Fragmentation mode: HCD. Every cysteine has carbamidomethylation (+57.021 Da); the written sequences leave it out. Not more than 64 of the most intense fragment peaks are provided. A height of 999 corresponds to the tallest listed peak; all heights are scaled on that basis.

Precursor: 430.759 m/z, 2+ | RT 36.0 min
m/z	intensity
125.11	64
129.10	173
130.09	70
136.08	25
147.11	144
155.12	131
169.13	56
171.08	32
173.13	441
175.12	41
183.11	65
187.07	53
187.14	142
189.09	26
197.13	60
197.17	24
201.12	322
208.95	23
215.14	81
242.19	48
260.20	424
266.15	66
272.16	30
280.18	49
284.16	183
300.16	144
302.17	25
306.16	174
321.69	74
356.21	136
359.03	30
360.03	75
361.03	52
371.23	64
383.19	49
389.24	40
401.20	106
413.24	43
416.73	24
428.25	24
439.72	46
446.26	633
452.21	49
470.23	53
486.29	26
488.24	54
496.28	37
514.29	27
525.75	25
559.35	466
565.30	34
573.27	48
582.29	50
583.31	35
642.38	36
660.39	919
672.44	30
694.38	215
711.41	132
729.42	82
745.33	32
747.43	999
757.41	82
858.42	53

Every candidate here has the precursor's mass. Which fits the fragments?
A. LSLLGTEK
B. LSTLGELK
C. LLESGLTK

Answer: B
Matched b and y ions per candidate: 4 for A, 10 for B and 2 for C.

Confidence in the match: 0.99
Peak annotations: 129.10 (y1-H2O) | 130.09 (y1-NH3) | 147.11 (y1) | 171.08 (internal ST-H2O) | 173.13 (a2) | 183.11 (b2-H2O) | 187.07 (internal GE) | 187.14 (internal TL-CO) | 189.09 (internal ST) | 197.13 (internal TL-H2O) | 201.12 (b2) | 215.14 (internal TL) | 242.19 (y2-H2O) | 260.20 (y2) | 272.16 (internal TLG) | 280.18 (y5++) | 284.16 (b3-H2O) | 300.16 (internal LGE) | 302.17 (b3) | 321.69 (y6-H2O++) | 371.23 (y3-H2O) | 389.24 (y3) | 401.20 (internal TLGE) | 428.25 (y4-H2O) | 446.26 (y4) | 559.35 (y5) | 583.31 (b6-H2O) | 642.38 (y6-H2O) | 660.39 (y6) | 729.42 (y7-H2O) | 747.43 (y7)